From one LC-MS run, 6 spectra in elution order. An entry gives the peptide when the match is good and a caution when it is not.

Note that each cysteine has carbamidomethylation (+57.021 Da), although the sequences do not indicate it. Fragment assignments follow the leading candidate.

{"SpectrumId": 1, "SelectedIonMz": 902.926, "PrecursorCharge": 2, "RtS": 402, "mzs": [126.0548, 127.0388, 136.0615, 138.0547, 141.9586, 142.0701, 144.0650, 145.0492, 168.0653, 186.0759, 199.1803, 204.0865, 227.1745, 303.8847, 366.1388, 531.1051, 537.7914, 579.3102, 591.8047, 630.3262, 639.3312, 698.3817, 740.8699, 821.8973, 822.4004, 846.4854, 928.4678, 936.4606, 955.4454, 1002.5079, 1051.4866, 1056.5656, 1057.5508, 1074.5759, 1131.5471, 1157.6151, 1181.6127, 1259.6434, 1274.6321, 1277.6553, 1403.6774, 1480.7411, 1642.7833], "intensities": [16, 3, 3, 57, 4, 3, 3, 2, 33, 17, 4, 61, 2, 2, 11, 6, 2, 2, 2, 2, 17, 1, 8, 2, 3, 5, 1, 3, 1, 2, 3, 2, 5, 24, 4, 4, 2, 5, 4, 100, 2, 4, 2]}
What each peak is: 227.1745 b2; 698.3817 b6; 928.4678 b8; 199.1803 a2; 138.0547 oxonium HexNAc fragment; 144.0650 oxonium HexNAc fragment; 168.0653 oxonium HexNAc-2H2O; 186.0759 oxonium HexNAc-H2O; 204.0865 oxonium HexNAc; 366.1388 oxonium HexHexNAc; 537.7914 Y0 2+; 639.3312 Y1 2+; 740.8699 Y2 2+; 821.8973 Y3 2+; 1074.5759 Y0; 1277.6553 Y1; 1480.7411 Y2; 1642.7833 Y3; 822.4004 Y3 2+ isotope
Suggested sequence: LIDNN[+730.2644]KTEK
Posterior probability: 0.90
Theoretical neutral mass: 1803.8361 Da; Measured neutral mass: 1803.837 Da

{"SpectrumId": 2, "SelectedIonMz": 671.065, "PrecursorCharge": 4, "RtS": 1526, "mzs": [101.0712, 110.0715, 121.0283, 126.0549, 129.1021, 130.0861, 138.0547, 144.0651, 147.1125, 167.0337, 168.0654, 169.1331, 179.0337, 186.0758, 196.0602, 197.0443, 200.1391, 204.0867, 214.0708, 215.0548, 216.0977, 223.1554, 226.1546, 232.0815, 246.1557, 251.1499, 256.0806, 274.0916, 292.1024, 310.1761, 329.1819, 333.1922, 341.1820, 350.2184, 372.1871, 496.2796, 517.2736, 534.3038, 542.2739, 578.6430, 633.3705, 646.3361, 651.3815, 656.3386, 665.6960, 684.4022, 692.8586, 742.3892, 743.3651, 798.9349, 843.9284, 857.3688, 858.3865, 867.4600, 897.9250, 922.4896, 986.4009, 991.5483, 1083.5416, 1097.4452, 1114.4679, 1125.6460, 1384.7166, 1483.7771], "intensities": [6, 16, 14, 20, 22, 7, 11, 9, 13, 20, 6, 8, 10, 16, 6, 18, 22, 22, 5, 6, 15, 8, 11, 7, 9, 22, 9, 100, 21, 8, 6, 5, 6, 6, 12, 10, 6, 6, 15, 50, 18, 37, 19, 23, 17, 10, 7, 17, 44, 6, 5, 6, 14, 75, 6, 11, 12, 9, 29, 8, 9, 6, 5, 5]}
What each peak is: 246.1557 y2; 517.2736 y5; 743.3651 y7; 372.1871 y7 2+; 858.3865 y8; 1083.5416 y10; 542.2739 y10 2+; 1384.7166 y13; 692.8586 y13 2+; 1483.7771 y14; 742.3892 y14 2+; 798.9349 y15 2+; 251.1499 b2; 350.2184 b3; 651.3815 b6; 991.5483 b9; 496.2796 b9 2+; 534.3038 b5-H2O; 633.3705 b6-H2O; 223.1554 a2; 138.0547 oxonium HexNAc fragment; 144.0651 oxonium HexNAc fragment; 168.0654 oxonium HexNAc-2H2O; 186.0758 oxonium HexNAc-H2O; 204.0867 oxonium HexNAc; 274.0916 oxonium NeuAc-H2O; 292.1024 oxonium NeuAc; 578.6430 Y0 3+; 646.3361 Y1 3+; 867.4600 Y0 2+; 226.1546 PK internal; 341.1820 PKD internal; 110.0715 imm. H
Suggested sequence: HLVTTVPKDPEAAEAR plus O-linked sugar of composition HexNAc1Hex1NeuAc2 (+947.323 Da), site not determined
Posterior probability: 0.90
Measured neutral mass: 2680.231 Da

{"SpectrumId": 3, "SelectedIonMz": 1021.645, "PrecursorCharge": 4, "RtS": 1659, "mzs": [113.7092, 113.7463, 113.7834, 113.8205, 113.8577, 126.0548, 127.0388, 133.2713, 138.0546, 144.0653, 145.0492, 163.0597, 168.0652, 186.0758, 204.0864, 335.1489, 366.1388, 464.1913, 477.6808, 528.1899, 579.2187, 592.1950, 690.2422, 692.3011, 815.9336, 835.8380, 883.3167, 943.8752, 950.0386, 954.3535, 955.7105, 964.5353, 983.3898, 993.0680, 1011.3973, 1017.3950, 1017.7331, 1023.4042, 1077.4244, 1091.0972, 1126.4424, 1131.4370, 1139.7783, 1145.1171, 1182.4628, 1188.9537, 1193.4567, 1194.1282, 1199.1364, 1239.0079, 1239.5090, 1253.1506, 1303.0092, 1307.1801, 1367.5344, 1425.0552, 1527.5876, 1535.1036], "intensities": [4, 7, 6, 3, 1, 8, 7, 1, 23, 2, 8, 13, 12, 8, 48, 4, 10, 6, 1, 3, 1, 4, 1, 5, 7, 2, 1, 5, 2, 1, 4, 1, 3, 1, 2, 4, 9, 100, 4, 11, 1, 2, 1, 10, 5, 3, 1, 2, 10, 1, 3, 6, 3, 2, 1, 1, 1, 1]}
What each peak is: 335.1489 y2; 464.1913 y3; 579.2187 y4; 692.3011 y5; 592.1950 b4; 883.3167 b7; 954.3535 b8; 477.6808 b8 2+; 1182.4628 b10; 1527.5876 b13; 983.3898 y16-NH3 2+; 138.0546 oxonium HexNAc fragment; 144.0653 oxonium HexNAc fragment; 168.0652 oxonium HexNAc-2H2O; 186.0758 oxonium HexNAc-H2O; 204.0864 oxonium HexNAc; 366.1388 oxonium HexHexNAc; 528.1899 oxonium Hex2HexNAc; 955.7105 Y0 3+; 1023.4042 Y1 3+; 1091.0972 Y2 3+; 1145.1171 Y3 3+; 1199.1364 Y4 3+; 1253.1506 Y5 3+
Suggested sequence: CRCDSGFALDSEERN[+1216.4229]CTDIDECR via the M+2 peak
Posterior probability: 0.90
Theoretical neutral mass: 4080.5447 Da; Measured neutral mass: 4082.551 Da (M+2 peak)

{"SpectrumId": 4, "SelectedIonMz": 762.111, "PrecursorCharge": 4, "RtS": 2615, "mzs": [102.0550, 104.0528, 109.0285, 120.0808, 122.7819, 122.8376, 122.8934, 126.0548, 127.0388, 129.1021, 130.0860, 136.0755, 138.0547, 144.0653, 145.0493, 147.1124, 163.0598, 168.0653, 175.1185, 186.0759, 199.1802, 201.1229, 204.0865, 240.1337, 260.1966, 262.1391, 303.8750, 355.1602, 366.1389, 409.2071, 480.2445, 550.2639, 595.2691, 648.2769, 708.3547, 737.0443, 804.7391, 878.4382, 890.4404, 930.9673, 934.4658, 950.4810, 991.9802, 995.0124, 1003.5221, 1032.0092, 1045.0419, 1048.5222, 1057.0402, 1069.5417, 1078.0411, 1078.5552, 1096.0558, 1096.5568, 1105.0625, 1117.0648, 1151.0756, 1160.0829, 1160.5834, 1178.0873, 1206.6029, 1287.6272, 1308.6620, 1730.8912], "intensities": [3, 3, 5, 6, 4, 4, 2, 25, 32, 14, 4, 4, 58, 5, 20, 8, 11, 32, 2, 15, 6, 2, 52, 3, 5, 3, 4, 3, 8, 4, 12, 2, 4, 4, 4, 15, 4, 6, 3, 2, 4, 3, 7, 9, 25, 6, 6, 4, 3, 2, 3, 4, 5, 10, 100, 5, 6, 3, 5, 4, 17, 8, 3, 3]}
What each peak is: 147.1124 y1; 262.1391 y2; 409.2071 y3; 480.2445 y4; 595.2691 y5; 708.3547 y6; 950.4810 y8; 1308.6620 y11; 890.4404 y15 2+; 129.1021 y1-H2O; 130.0860 y1-NH3; 199.1802 a2; 138.0547 oxonium HexNAc fragment; 144.0653 oxonium HexNAc fragment; 168.0653 oxonium HexNAc-2H2O; 186.0759 oxonium HexNAc-H2O; 204.0865 oxonium HexNAc; 366.1389 oxonium HexHexNAc; 737.0443 Y1 3+; 804.7391 Y2 3+; 1003.5221 Y0 2+; 1105.0625 Y1 2+; 1178.0873 Y1+Fuc 2+; 1206.6029 Y2 2+; 1287.6272 Y3 2+; 102.0550 imm. E; 120.0808 imm. F
Suggested sequence: LIDNN[+1038.3751]KTEKEILDAFDK via the M+1 peak
Posterior probability: 0.90
Theoretical neutral mass: 3043.4119 Da; Measured neutral mass: 3044.415 Da (M+1 peak)

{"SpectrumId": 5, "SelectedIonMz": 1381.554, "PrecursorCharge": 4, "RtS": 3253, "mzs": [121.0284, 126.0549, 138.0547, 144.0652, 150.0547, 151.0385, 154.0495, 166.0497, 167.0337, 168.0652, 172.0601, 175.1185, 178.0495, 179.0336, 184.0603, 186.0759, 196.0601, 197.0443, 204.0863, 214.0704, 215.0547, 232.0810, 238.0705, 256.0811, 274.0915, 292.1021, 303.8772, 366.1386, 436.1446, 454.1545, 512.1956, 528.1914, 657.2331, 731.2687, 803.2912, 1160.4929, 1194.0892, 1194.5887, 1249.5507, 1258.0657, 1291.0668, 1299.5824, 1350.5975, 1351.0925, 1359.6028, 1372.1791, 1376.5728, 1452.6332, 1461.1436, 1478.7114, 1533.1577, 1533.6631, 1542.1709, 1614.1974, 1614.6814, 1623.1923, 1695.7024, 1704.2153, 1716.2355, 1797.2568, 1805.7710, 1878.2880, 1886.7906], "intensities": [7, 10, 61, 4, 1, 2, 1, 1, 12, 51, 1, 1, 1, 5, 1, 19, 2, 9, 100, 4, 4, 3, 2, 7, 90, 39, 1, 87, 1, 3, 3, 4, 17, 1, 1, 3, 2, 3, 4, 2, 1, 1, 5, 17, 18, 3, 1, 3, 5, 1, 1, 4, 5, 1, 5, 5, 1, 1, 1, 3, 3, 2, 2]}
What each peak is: -
Suggested sequence: no confident match
Measured neutral mass: 5522.187 Da

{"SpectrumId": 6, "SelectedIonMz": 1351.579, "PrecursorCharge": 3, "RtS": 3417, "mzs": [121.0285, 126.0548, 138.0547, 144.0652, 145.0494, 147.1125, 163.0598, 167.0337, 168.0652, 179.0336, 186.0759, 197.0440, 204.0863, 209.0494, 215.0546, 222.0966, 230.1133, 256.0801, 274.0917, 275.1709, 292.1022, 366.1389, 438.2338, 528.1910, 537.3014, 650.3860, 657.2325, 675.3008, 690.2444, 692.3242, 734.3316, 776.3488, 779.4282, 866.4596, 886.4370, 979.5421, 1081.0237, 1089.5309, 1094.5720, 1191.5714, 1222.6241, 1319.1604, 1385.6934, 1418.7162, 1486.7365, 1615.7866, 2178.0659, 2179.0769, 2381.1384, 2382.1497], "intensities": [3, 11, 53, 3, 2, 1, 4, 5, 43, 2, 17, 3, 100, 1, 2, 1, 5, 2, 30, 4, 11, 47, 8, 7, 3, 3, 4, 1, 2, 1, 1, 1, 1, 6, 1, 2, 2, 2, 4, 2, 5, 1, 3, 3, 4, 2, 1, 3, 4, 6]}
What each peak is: 147.1125 y1; 275.1709 y3; 438.2338 y4; 537.3014 y5; 650.3860 y6; 779.4282 y7; 866.4596 y8; 979.5421 y9; 1094.5720 y10; 1222.6241 y11; 1385.6934 y12; 1486.7365 y13; 1615.7866 y14; 692.3242 b6; 675.3008 b6-NH3; 776.3488 b7-NH3; 138.0547 oxonium HexNAc fragment; 144.0652 oxonium HexNAc fragment; 168.0652 oxonium HexNAc-2H2O; 186.0759 oxonium HexNAc-H2O; 204.0863 oxonium HexNAc; 274.0917 oxonium NeuAc-H2O; 292.1022 oxonium NeuAc; 366.1389 oxonium HexHexNAc; 528.1910 oxonium Hex2HexNAc; 657.2325 oxonium HexHexNAcNeuAc; 1089.5309 Y0 2+; 2178.0659 Y0; 2381.1384 Y1; 2179.0769 Y0 isotope; 2382.1497 Y1 isotope
Suggested sequence: SLTFN[+1872.6505]ETYQDISELVYGAK via the M+2 peak
Posterior probability: 0.90
Theoretical neutral mass: 4049.7033 Da; Measured neutral mass: 4051.715 Da (M+2 peak)

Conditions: organism=Homo sapiens. Recorded for this sample: material: right atrium biopsy; clinical group: mitral valve regurgitation; fraction: 9. Enzyme: trypsin. Spectra were acquired by HCD fragmentation; the instrument was Q Exactive.